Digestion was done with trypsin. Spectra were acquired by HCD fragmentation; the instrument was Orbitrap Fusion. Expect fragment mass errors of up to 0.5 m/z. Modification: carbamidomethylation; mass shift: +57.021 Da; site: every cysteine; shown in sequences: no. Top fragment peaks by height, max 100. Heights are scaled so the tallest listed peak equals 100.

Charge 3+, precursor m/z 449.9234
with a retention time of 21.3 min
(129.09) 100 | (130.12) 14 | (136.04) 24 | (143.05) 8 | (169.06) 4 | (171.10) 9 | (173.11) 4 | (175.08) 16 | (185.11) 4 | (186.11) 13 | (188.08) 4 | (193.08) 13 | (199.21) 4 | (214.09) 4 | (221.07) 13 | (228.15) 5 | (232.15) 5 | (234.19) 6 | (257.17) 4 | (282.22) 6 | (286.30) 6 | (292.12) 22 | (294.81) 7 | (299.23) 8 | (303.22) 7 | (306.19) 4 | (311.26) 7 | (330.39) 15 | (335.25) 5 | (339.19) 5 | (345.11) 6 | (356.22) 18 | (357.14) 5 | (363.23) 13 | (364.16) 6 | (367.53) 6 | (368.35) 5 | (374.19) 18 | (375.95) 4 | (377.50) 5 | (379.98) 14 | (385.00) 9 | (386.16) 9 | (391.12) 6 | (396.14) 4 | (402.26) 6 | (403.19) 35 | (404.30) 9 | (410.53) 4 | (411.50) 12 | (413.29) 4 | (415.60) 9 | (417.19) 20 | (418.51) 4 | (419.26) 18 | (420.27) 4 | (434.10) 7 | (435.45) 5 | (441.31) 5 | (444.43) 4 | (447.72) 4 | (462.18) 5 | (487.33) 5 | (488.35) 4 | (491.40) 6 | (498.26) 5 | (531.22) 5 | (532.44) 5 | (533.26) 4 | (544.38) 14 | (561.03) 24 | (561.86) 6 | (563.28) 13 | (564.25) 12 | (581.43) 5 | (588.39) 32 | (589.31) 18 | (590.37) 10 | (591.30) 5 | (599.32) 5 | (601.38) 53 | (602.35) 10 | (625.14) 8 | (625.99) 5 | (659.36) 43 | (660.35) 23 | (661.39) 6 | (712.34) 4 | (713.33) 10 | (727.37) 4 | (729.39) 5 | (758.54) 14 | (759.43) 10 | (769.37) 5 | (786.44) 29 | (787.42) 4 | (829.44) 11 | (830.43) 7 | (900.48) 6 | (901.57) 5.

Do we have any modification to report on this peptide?
Modifications to report: none.

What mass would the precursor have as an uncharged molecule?
Evaluating 3 × (m/z − 1.00728) gives 1346.748 Da.

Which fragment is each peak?
136.04,immonium Y
143.05,b3++
175.08,y1+
228.15,b2+
257.17,a3+
306.19,y2+
330.39,y6++
379.98,y7++
403.19,y3+
404.30,y3+ 13C
417.19,y12+++
531.22,y4+
561.03,y11++
588.39,y5+
659.36,y6+
660.35,y6+ 13C
758.54,y7+
829.44,y8+
830.43,y8+ 13C
900.48,y9+

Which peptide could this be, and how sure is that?
VKGYAAVAGKPMR
Conf.: 99%

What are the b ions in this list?
b2 and b3.

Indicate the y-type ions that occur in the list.
y1, y2, y3, y4, y5, y6, y7, y8, y9, y11 and y12.

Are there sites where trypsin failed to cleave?
Cleavage did not occur after K2; the total is 1.